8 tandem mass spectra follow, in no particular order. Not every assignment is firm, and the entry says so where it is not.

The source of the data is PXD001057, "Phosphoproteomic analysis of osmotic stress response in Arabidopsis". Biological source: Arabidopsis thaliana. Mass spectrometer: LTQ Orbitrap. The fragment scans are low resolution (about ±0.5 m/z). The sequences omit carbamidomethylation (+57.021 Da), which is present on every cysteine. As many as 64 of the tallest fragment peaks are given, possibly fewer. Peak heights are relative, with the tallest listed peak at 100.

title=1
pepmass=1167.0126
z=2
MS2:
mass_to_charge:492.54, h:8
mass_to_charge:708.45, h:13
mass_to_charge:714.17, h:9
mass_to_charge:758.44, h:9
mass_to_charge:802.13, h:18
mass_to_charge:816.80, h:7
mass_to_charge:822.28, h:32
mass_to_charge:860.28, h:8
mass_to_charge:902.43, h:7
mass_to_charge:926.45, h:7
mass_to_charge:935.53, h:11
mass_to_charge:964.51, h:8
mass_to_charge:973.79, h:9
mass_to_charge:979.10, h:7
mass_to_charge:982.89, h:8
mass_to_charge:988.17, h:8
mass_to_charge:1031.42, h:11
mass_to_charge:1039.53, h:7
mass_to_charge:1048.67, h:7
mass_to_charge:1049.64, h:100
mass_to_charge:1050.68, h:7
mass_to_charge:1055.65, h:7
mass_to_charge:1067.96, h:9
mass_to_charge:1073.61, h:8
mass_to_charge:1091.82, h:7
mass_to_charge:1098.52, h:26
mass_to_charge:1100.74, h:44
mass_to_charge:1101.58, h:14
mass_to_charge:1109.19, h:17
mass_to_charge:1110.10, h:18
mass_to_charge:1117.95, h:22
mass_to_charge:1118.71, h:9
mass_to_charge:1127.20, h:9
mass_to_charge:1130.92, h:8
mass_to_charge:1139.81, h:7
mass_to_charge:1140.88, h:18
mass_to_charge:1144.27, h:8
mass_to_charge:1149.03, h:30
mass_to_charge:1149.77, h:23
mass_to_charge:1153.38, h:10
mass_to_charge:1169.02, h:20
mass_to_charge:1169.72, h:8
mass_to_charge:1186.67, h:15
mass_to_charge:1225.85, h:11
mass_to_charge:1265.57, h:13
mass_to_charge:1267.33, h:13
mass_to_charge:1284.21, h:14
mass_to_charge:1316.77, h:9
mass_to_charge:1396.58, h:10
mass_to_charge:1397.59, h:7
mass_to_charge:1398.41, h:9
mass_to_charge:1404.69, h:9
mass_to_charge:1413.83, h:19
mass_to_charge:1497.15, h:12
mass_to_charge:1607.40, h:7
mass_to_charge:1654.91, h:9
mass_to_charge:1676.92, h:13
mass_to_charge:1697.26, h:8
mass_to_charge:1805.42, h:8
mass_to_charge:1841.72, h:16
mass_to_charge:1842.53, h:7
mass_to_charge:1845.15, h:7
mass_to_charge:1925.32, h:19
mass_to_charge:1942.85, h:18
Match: S(+79.97)SDSLSGTNELLNINSETPM(+15.99)K (low); or SS(+79.97)DSLSGTNELLNINSETPM(+15.99)K (very low); or SSDS(+79.97)LSGTNELLNINSETPM(+15.99)K (very low); or SSDSLS(+79.97)GTNELLNINSETPM(+15.99)K (very low)
Protein: Vacuolar protein sorting-associated protein 9A (VPS9A, Q9LT31)
Fragment annotation, taking the likeliest candidate:
m/z 1049.64: y9
m/z 822.28: y7
m/z 1117.95: parent-H3PO4++
m/z 1413.83: b14-H3PO4
m/z 1942.85: b18
m/z 1841.72: b17
m/z 1186.67: b12-H3PO4
m/z 1676.92: y15
m/z 708.45: y6
m/z 935.53: y8
m/z 1153.38: b11-H2O
m/z 1398.41: b13
m/z 1404.69: y12
m/z 714.17: b7
m/z 982.89: y18++
m/z 1073.61: b11-H3PO4
m/z 1050.68: y9 13C
m/z 1842.53: b17 13C

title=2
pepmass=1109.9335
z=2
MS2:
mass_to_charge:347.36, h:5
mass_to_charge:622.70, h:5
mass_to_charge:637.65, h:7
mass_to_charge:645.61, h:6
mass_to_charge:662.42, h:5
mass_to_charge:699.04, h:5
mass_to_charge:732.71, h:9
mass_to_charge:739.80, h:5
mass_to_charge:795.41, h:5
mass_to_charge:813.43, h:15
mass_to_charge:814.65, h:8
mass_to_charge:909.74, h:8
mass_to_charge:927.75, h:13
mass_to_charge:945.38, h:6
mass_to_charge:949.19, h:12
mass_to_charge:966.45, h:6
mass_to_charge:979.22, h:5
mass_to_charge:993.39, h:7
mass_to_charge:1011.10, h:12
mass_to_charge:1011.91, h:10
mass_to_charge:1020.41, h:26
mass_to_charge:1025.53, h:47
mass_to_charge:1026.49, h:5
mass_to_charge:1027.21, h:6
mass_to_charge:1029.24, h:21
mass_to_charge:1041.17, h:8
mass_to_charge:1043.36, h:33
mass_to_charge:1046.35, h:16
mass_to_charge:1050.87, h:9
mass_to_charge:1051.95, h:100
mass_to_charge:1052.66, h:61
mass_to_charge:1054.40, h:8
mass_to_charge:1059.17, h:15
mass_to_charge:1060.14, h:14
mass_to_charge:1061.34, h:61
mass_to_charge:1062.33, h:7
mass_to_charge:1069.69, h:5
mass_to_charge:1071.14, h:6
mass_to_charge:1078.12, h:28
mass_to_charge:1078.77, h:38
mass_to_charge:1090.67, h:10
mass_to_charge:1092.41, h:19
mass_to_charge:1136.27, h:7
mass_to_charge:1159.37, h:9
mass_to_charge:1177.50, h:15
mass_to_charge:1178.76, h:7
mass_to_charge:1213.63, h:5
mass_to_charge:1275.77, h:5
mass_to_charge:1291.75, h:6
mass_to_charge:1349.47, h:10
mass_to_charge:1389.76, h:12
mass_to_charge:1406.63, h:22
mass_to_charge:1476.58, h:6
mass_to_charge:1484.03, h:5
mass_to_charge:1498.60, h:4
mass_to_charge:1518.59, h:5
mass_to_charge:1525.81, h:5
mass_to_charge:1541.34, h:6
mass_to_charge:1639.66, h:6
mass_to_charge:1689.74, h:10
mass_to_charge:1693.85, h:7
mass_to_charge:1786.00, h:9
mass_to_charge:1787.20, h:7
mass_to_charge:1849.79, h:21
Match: (+42.01)-M(+15.99)DKFSYNSYPDSAESS(+79.97)PR (moderate); or (+42.01)-M(+15.99)DKFSYNSYPDSAES(+79.97)SPR (very low)
Fragment annotation, taking the likeliest candidate:
m/z 1061.34: parent-H3PO4++
m/z 1025.53: y9
m/z 1406.63: b11
m/z 1849.79: b16-H3PO4
m/z 813.43: y7 or b6-NH3
m/z 1177.50: y11-H3PO4 or b9-NH3
m/z 927.75: y9-H3PO4 or b7-NH3
m/z 1389.76: y12
m/z 949.19: y16-H2O++
m/z 1090.67: y10-H3PO4
m/z 1693.85: b14
m/z 1639.66: y14
m/z 1476.58: b12-NH3
m/z 795.41: y7-H2O
m/z 1275.77: y11
m/z 1026.49: y9 13C

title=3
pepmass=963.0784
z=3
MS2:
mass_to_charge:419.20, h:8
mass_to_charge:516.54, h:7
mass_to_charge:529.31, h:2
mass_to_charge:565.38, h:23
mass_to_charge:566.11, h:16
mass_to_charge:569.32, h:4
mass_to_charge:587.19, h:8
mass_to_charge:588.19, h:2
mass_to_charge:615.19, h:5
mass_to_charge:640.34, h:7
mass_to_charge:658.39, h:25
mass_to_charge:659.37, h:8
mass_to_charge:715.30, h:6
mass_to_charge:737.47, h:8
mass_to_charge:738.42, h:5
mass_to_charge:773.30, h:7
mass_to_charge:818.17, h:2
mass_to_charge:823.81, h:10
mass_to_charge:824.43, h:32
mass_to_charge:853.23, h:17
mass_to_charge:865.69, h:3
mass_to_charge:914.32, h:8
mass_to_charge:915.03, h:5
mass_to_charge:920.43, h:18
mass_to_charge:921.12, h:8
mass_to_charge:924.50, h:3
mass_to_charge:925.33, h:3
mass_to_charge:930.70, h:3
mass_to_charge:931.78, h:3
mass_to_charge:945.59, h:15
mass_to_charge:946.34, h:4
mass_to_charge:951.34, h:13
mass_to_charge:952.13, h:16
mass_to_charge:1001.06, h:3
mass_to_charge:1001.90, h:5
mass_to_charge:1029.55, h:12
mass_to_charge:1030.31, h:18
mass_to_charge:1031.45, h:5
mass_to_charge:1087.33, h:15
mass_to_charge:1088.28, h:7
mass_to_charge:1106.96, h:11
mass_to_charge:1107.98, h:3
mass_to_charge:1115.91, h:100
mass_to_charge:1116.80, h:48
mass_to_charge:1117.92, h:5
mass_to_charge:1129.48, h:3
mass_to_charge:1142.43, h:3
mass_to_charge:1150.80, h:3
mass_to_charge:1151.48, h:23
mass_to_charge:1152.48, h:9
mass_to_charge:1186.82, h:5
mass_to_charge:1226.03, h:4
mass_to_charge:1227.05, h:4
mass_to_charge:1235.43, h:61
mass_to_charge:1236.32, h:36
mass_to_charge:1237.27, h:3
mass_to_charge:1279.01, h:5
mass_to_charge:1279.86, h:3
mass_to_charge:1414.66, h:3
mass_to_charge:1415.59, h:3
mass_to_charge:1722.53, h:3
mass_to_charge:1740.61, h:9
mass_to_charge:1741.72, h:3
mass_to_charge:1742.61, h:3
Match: (+42.01)-SSDSPAAGDGGEQAAAGTSVPS(+79.97)PSYDKQK (moderate); or (+42.01)-SSDSPAAGDGGEQAAAGTSVPSPS(+79.97)YDKQK (very low)
Protein: Serine/threonine-protein kinase VIK (VIK, Q9XI87)
Fragment annotation, taking the likeliest candidate:
m/z 1115.91: y22++
m/z 1235.43: y25++
m/z 658.39: b7
m/z 1151.48: y23++
m/z 565.38: y9++
m/z 920.43: y28+++
m/z 566.11: y10-H3PO4++
m/z 952.13: y19-H3PO4++
m/z 1087.33: y21++
m/z 1029.55: y20++
m/z 1106.96: y22-H2O++ or y22-NH3++
m/z 823.81: y25+++
m/z 659.37: b7 13C
m/z 419.20: b4
m/z 587.19: b6
m/z 737.47: y13++
m/z 640.34: b7-H2O
m/z 715.30: b8
m/z 569.32: b6-H2O
m/z 1129.48: y9
m/z 1001.06: y19++
m/z 1414.66: b16
m/z 1415.59: b16 13C
m/z 588.19: b6 13C

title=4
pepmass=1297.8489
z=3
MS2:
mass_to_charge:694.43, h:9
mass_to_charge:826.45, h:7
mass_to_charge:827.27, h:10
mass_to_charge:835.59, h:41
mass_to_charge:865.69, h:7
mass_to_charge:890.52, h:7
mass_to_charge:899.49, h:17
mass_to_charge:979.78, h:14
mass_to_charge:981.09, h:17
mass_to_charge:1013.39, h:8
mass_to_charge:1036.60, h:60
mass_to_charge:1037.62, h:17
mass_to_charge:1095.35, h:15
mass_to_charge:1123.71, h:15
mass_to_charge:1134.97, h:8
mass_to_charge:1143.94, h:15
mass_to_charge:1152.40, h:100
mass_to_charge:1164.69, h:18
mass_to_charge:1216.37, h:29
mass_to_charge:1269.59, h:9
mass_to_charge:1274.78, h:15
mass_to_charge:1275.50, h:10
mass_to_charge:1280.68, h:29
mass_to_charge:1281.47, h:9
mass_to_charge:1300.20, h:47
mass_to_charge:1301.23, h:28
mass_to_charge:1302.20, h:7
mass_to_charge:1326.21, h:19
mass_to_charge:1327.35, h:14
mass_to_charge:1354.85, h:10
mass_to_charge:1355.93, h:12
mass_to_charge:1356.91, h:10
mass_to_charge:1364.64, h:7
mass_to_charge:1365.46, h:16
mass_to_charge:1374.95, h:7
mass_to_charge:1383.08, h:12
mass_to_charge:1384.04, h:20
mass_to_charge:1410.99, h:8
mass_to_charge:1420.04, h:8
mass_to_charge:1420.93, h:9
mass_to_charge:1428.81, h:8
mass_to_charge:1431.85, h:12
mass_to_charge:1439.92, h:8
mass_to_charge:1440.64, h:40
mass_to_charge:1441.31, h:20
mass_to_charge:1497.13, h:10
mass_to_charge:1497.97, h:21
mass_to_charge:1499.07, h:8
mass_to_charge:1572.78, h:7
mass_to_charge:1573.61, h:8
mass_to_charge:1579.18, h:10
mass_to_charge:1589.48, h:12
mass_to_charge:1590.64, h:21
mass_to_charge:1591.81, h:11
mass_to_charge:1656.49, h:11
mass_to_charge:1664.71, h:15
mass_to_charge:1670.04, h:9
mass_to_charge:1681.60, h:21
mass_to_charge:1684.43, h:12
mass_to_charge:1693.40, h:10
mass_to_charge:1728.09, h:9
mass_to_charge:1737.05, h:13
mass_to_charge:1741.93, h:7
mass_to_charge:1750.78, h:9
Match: GYGDNGGNYNN(+0.98)GGGYQGGGGNYQGGGGNYQGGGGNYQGGGGR (low); or GYGDN(+0.98)GGNYNNGGGYQGGGGNYQGGGGNYQGGGGNYQGGGGR (very low); or GYGDNGGNYN(+0.98)NGGGYQGGGGNYQGGGGNYQGGGGNYQGGGGR (very low); or GYGDNGGN(+0.98)YNNGGGYQGGGGNYQGGGGNYQGGGGNYQGGGGR (very low)
Protein: Glycine-rich protein 3 (GRP3, Q9SL15)
Fragment annotation, taking the likeliest candidate:
m/z 1152.40: y26++
m/z 1036.60: y12
m/z 835.59: y19++
m/z 1440.64: y32++
m/z 1216.37: y27++
m/z 1280.68: b14-H2O
m/z 1497.97: y33++
m/z 1681.60: b36++
m/z 1326.21: y29++
m/z 1164.69: y13
m/z 1037.62: y12 13C
m/z 899.49: y20++
m/z 981.09: y21++
m/z 1095.35: y24++
m/z 1664.71: y36++
m/z 1123.71: y25++
m/z 979.78: y11
m/z 1383.08: y31++
m/z 1693.40: y37++
m/z 1354.85: y30++
m/z 1579.18: y34++
m/z 1670.04: y19
m/z 694.43: y7
m/z 1573.61: b16-NH3 13C
m/z 1428.81: b30++
m/z 1572.78: b16-NH3
m/z 1364.64: b29++
m/z 865.69: y9

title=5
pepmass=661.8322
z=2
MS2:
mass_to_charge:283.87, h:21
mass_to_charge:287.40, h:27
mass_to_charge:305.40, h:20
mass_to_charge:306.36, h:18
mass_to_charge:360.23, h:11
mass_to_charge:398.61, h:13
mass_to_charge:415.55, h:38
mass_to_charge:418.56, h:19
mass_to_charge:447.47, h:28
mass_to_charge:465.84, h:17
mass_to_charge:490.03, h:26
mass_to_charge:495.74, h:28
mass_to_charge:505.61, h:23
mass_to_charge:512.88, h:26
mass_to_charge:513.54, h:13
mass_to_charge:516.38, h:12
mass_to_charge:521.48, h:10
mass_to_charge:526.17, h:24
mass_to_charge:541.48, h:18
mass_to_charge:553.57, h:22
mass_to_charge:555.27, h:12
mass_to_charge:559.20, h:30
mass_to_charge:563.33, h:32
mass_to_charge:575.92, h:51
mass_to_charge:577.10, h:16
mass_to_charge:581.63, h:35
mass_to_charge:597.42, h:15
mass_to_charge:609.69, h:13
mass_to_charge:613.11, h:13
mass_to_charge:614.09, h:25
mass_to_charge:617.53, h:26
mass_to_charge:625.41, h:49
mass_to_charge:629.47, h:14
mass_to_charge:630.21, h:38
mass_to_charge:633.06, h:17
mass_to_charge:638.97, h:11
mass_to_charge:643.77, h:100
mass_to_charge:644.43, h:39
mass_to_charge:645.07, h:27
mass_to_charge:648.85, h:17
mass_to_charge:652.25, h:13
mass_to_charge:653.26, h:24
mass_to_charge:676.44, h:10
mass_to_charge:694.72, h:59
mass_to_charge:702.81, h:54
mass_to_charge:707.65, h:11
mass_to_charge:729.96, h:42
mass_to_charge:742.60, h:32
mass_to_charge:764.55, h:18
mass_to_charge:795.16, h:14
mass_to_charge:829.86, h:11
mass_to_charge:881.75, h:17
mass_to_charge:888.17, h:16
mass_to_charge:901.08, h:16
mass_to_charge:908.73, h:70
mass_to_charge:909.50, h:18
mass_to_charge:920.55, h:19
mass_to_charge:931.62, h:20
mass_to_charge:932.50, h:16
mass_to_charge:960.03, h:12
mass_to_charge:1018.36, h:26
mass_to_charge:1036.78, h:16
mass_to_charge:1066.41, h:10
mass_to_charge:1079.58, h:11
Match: N(+0.98)GNQDVIYLSAK (high); or NGN(+0.98)QDVIYLSAK (very low)
Bonds covered: 7 of 11
Fragment annotation, taking the likeliest candidate:
m/z 908.73: y8
m/z 694.72: y6
m/z 575.92: y10++
m/z 415.55: b4
m/z 581.63: y5
m/z 742.60: b7
m/z 287.40: b3
m/z 653.26: parent-H2O++
m/z 305.40: y3
m/z 418.56: y4
m/z 1036.78: y9
m/z 629.47: b6

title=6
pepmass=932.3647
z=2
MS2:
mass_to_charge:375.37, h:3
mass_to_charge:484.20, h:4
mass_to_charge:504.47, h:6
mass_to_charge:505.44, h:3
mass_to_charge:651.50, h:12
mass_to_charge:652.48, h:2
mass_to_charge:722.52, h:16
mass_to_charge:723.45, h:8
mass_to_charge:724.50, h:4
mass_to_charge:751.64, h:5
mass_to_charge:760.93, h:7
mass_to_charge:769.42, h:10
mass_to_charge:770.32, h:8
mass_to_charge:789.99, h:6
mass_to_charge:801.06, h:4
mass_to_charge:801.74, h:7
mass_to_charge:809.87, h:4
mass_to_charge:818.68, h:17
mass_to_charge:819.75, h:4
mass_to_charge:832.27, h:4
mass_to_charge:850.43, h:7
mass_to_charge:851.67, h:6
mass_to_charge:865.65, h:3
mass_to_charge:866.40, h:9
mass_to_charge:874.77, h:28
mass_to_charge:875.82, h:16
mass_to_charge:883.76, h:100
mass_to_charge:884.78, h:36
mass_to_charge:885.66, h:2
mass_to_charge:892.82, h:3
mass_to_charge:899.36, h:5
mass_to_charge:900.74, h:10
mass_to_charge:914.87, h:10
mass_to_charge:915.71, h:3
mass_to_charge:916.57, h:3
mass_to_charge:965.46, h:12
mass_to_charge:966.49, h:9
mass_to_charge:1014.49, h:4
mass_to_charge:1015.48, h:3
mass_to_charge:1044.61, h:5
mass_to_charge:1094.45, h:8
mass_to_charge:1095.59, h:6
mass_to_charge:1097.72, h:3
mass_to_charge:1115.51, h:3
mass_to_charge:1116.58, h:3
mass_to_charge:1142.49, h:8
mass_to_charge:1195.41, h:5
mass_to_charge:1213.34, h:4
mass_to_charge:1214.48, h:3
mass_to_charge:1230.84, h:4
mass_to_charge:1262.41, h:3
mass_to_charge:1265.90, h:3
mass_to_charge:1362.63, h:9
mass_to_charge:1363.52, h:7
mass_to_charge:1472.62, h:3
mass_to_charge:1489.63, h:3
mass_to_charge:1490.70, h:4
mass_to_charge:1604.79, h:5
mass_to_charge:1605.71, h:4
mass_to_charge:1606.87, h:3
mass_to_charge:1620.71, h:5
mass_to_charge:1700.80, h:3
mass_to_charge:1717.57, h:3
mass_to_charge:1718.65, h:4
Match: DIGSES(+79.97)TEDQAM(+15.99)EDIK (low); or DIGS(+79.97)ESTEDQAM(+15.99)EDIK (very low); or DIGSEST(+79.97)EDQAM(+15.99)EDIK (very low)
Fragment annotation, taking the likeliest candidate:
m/z 883.76: parent-H3PO4++
m/z 874.77: y15++
m/z 818.68: y14++
m/z 722.52: y6
m/z 651.50: y5
m/z 965.46: y8
m/z 769.42: y14-H3PO4++
m/z 1362.63: y11
m/z 966.49: y8 13C
m/z 1142.49: b10
m/z 723.45: y6 13C
m/z 1094.45: y9
m/z 850.43: y7
m/z 1363.52: y11 13C
m/z 789.99: y13++
m/z 504.47: y4
m/z 1095.59: y9 13C
m/z 899.36: b8
m/z 1044.61: b10-H3PO4
m/z 1604.79: b14
m/z 484.20: b5-H2O
m/z 1014.49: b9
m/z 1605.71: b14 13C
m/z 1213.34: b11
m/z 375.37: y3
m/z 1262.41: b12-H3PO4
m/z 1717.57: b15
m/z 1214.48: b11 13C
m/z 1015.48: b9 13C
m/z 1472.62: b13-NH3
m/z 1115.51: b11-H3PO4
m/z 1700.80: b15-NH3
m/z 505.44: y4 13C
m/z 1489.63: b13
m/z 652.48: y5 13C

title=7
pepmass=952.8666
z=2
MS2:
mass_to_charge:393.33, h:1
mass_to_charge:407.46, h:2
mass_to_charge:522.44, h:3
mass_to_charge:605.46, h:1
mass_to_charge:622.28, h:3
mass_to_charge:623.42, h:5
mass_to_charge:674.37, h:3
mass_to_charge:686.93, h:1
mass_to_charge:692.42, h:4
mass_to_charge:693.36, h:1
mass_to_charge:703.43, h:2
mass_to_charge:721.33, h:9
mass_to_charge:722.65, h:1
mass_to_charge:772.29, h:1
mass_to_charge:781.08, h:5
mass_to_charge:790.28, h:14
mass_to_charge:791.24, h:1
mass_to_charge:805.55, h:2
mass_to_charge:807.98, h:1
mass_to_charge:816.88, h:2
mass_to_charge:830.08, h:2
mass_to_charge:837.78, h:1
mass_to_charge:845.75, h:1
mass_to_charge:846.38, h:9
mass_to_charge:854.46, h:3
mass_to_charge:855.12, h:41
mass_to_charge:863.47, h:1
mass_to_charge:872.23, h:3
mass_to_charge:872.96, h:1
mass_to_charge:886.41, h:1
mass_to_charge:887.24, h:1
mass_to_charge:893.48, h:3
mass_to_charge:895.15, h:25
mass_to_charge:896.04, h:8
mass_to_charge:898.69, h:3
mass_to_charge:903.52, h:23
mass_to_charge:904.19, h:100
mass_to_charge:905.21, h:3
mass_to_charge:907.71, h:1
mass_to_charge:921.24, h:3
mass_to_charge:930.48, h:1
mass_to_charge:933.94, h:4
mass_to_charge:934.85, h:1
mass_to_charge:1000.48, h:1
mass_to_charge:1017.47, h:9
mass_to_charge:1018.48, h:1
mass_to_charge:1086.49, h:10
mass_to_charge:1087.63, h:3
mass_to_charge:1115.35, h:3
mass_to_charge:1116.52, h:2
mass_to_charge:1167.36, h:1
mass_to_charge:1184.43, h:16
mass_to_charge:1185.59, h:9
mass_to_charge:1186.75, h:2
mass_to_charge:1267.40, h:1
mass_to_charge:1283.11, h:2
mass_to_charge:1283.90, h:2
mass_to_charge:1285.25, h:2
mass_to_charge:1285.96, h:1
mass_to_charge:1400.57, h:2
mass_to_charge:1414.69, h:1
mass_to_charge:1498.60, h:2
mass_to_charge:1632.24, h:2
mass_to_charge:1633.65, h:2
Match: VFCSQVS(+79.97)NLS(+79.97)TEM(+15.99)AR (high); or VFCSQVSNLS(+79.97)T(+79.97)EM(+15.99)AR (very low); or VFCSQVS(+79.97)NLST(+79.97)EM(+15.99)AR (very low)
Bonds covered: 6 of 14 | Protein: Enhancer of mRNA-decapping protein 4 (VCS, Q9LTT8)
Fragment annotation, taking the likeliest candidate:
m/z 904.19: parent-H3PO4++
m/z 903.52: y7 or y14++
m/z 1184.43: y9 or b10-H3PO4
m/z 790.28: y6
m/z 1086.49: y9-H3PO4
m/z 1017.47: y8 or b9-H3PO4
m/z 721.33: b6
m/z 781.08: y13-H3PO4++
m/z 623.42: y5
m/z 692.42: y6-H3PO4
m/z 1115.35: b9
m/z 1087.63: y9-H3PO4 13C
m/z 522.44: y4
m/z 854.46: y14-H3PO4++
m/z 622.28: b5
m/z 830.08: y13++
m/z 703.43: b6-H2O
m/z 1116.52: b9 13C
m/z 1400.57: y12-H3PO4
m/z 1414.69: b12-H3PO4
m/z 791.24: y6 13C

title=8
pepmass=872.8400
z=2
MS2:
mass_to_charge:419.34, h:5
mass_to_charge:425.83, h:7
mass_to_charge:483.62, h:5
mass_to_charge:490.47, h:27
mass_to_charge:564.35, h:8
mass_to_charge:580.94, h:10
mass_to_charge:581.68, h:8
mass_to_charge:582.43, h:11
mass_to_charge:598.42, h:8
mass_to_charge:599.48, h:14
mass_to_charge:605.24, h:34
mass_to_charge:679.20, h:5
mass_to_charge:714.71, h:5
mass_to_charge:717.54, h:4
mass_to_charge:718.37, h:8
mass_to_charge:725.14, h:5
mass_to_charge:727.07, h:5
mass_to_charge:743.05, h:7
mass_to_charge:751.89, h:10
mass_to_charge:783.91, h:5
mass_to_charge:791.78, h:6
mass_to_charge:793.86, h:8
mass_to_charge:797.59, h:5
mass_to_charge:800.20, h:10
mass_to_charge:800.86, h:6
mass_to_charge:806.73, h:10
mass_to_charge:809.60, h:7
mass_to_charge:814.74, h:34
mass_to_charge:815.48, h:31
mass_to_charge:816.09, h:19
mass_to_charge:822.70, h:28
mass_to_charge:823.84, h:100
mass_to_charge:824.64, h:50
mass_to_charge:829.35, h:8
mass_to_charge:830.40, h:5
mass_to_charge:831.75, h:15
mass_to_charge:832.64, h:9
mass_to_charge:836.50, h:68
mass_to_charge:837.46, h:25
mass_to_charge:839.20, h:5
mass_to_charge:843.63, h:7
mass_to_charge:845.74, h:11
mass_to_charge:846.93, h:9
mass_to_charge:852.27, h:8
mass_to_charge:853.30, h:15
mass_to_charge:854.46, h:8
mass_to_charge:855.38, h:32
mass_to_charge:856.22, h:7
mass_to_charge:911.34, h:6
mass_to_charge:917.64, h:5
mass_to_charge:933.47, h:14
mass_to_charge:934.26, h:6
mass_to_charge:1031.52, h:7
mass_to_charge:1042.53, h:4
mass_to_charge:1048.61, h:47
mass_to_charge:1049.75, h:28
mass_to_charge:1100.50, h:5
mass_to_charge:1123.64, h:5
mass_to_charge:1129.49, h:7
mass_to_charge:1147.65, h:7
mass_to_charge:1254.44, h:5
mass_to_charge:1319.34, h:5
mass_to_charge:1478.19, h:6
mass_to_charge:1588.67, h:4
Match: SGS(+79.97)NN(+0.98)GVDTNLDAEDR (high); or S(+79.97)GSNN(+0.98)GVDTNLDAEDR (very low)
Bonds covered: 10 of 15 | Protein: Probable sucrose-phosphate synthase 2 (SPS2, Q9FY54)
Fragment annotation, taking the likeliest candidate:
m/z 823.84: parent-H3PO4++
m/z 1048.61: y9
m/z 605.24: y5
m/z 815.48: b9-H3PO4
m/z 1049.75: y9 13C
m/z 490.47: y4
m/z 933.47: y8
m/z 599.48: b7-H3PO4
m/z 751.89: y14-H3PO4++
m/z 718.37: y6
m/z 829.35: y15++
m/z 598.42: b6
m/z 1129.49: y10-H2O
m/z 1147.65: y10
m/z 1031.52: y9-NH3
m/z 800.86: y14++
m/z 679.20: b7-H2O
m/z 419.34: y3
m/z 1123.64: b11-NH3
m/z 717.54: y13++
m/z 1042.53: b11-H3PO4